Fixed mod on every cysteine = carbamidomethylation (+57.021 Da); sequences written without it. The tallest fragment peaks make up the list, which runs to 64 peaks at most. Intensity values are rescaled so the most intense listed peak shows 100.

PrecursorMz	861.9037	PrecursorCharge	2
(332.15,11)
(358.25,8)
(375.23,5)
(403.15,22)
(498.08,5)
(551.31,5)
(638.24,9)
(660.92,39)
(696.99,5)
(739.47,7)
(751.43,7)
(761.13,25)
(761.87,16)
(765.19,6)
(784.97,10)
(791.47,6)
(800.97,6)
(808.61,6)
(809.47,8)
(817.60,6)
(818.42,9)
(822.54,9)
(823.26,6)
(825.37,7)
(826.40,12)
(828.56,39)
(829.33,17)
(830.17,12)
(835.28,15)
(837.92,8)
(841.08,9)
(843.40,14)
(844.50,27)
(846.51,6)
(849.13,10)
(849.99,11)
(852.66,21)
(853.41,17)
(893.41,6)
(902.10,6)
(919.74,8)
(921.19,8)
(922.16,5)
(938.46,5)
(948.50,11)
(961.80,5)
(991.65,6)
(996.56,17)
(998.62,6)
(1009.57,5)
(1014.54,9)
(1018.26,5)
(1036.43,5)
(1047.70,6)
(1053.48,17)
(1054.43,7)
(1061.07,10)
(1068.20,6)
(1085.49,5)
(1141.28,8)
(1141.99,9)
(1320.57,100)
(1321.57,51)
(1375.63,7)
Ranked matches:
- CNGAPGLCAALSAMTTK: 99%
Matched intensity: 40% | Cleavages seen: 8 of 16 | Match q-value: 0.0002 | Neutral mass: 1721.793 Da | Residues whose order the peaks leave open: C1-G3, P5-L7, A13-K17
Explained peaks: 1320.57 = y13; 1321.57 = y13+i; 660.92 = y13(2+); 403.15 = b4; 852.66 = parent-H2O(2+); 1053.48 = y10; 332.15 = b3; 638.24 = y6; 822.54 = y8; 1054.43 = y10+i; 751.43 = y7; 893.41 = y9; 375.23 = a4; 1036.43 = y10-NH3; 1085.49 = b11; 551.31 = y5

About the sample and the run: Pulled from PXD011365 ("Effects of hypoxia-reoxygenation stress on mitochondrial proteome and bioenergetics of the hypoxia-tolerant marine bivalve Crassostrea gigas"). Sample source (organism): Magallana gigas. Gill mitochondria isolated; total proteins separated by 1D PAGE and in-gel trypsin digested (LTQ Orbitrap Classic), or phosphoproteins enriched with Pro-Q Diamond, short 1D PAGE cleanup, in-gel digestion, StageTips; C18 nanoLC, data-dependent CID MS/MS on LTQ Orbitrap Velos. The sample: material: gill mitochondria; extract: phosphoprotein-enriched mitochondrial proteins. Enzymatic digestion was performed using trypsin. Fragment tolerance: 0.5 m/z.